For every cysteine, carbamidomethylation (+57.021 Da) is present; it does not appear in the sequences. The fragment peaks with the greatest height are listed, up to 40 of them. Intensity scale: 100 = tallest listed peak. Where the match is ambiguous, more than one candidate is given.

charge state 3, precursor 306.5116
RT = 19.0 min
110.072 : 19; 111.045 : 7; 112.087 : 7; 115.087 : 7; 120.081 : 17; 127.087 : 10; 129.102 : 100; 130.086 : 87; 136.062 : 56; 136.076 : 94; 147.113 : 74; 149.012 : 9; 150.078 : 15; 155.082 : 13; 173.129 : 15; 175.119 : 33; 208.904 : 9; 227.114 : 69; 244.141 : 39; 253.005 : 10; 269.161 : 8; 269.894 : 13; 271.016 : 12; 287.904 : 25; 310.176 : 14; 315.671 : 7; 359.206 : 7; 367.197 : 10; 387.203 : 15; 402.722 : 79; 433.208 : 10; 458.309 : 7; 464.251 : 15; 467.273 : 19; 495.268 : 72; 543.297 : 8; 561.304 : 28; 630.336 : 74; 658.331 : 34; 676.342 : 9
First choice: LSRPPGYK - almost certain
Formula: C42H68N12O11
Calculated monoisotopic mass: 916.5131 Da
Bond coverage: 7 of 7
Residues whose order the peaks leave open: none
Matched peaks: 129.102 = y1-H2O | 136.076 = immonium Y | 130.086 = y1-NH3 | 402.722 = y7^2 | 147.113 = y1 | 561.304 = y5 | 464.251 = y4 | 173.129 = a2 | 310.176 = y2 | 367.197 = y3 | 359.206 = y6^2 | 112.087 = immonium R-NH3

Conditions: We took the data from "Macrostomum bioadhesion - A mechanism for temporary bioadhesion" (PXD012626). Source species: Macrostomum lignano. Sample conditions: strain: DV1. Enzyme used for proteolysis: trypsin. Tandem mass spectra were obtained on Q Exactive by means of HCD fragmentation.